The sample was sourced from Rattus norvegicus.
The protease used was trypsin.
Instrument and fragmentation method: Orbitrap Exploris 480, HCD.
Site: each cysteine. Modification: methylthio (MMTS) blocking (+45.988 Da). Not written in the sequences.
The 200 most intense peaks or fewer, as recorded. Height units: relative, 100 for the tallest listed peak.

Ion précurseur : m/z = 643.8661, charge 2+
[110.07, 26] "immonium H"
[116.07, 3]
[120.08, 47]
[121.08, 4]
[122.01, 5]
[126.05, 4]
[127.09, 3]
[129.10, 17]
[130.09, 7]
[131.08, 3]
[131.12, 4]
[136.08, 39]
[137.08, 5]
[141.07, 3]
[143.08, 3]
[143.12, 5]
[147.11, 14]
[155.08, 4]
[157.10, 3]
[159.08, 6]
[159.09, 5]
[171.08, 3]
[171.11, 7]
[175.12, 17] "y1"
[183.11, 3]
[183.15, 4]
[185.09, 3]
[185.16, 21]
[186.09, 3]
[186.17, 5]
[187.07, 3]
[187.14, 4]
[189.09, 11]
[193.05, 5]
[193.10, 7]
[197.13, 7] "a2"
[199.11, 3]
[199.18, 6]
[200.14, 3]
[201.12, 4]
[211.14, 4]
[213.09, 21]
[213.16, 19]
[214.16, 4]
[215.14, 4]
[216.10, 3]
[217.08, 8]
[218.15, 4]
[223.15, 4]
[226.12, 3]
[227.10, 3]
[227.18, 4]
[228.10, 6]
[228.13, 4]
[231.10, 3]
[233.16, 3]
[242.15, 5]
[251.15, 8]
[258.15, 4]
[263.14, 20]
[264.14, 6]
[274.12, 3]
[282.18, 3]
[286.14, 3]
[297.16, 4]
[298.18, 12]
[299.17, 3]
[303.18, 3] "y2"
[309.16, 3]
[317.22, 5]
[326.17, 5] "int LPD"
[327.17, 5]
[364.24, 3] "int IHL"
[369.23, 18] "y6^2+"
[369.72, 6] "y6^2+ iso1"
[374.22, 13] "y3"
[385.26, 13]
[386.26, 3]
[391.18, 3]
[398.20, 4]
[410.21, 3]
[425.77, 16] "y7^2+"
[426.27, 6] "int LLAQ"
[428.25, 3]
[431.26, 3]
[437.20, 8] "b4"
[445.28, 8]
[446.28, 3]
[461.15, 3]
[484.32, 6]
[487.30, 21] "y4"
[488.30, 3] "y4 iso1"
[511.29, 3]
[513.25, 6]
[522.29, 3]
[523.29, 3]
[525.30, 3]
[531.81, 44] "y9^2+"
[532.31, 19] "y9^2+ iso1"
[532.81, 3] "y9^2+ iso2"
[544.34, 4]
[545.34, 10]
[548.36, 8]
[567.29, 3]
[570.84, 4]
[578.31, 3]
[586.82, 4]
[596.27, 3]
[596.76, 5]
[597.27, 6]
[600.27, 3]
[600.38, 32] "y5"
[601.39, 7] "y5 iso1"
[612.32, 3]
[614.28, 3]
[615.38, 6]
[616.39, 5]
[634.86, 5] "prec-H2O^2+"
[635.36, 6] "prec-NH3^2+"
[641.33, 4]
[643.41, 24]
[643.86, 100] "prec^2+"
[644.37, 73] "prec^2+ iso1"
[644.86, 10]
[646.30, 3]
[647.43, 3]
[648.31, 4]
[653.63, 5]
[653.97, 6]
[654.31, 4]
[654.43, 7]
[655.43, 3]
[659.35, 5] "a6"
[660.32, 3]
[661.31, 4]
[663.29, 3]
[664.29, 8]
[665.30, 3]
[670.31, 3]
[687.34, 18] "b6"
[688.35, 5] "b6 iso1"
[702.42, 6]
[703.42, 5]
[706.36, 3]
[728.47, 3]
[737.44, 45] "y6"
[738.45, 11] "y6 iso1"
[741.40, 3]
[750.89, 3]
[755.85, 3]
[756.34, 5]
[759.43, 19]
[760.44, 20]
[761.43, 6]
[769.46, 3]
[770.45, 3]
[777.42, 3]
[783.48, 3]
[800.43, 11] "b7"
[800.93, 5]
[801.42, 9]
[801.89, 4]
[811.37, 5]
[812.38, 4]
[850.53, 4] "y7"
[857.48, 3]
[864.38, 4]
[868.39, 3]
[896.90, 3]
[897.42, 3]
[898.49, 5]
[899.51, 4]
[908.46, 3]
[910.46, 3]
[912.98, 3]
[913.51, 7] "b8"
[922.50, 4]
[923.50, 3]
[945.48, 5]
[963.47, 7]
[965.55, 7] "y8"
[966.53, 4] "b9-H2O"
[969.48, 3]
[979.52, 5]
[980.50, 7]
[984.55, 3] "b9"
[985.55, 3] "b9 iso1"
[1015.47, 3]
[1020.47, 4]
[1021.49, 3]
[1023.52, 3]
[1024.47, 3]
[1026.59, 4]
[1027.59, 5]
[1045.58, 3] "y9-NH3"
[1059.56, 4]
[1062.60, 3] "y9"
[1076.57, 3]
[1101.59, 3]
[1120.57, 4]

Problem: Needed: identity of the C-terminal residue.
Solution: The residue is arginine (R).

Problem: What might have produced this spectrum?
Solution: [Gln->pyro-Glu]-QLPDIHLLAQR
Reliability: very high

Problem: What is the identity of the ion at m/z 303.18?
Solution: That peak, m/z 303.18, is y2: the last 2 residues (QR), charge 1+.

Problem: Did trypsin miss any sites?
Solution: Missed cleavages: none.

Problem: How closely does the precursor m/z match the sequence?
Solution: The theoretical m/z is 643.8644, which gives an error of +2.6 ppm.